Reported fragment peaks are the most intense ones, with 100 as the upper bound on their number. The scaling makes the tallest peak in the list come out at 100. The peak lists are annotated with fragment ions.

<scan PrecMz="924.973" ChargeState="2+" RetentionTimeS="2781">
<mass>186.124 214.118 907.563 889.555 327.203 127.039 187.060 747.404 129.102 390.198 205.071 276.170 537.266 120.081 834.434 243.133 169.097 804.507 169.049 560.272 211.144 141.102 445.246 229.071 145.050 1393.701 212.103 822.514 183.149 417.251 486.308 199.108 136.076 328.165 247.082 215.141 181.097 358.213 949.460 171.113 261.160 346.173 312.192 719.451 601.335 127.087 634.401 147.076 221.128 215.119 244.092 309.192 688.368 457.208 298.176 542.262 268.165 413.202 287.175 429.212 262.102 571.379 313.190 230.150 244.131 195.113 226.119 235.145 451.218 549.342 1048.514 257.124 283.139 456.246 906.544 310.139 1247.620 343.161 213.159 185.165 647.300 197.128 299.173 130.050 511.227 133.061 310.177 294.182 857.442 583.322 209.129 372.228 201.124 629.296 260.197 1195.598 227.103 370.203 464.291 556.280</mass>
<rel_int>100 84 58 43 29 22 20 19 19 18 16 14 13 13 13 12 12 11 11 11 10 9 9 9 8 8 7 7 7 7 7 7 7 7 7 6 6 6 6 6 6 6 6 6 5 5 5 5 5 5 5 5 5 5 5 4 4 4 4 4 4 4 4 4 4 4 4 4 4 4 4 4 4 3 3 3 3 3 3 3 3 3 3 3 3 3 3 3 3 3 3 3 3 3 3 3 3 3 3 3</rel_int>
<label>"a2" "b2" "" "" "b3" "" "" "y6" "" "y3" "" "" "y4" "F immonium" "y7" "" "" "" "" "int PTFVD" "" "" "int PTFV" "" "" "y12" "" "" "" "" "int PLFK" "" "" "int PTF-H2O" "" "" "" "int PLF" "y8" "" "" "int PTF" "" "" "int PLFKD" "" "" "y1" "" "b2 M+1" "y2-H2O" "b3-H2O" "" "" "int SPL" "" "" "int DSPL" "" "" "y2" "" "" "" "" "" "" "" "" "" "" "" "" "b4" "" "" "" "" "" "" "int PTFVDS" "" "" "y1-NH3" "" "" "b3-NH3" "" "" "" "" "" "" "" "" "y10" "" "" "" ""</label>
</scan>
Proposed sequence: NVIEPTFVDSPLFKDQ - 99%
Modifications: none
Molecular formula: C85H129N19O27
Share of listed intensity explained: 44%
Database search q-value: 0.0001
From protein: Malate dehydrogenase (AA0117_g8446, A0A177DJU9)
Location: 269-284
Observed mass: 1847.931 Da
Termini: one end was not made by the enzyme
Residues whose order the peaks leave open: N1-V2, P5-T6, F7-V8, P11-L12

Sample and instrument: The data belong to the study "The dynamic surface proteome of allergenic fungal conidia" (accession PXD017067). Conditions of this sample: organism: Alternaria alternata; material: resting conidia. Enzyme: trypsin. The measurements were made on Q Exactive.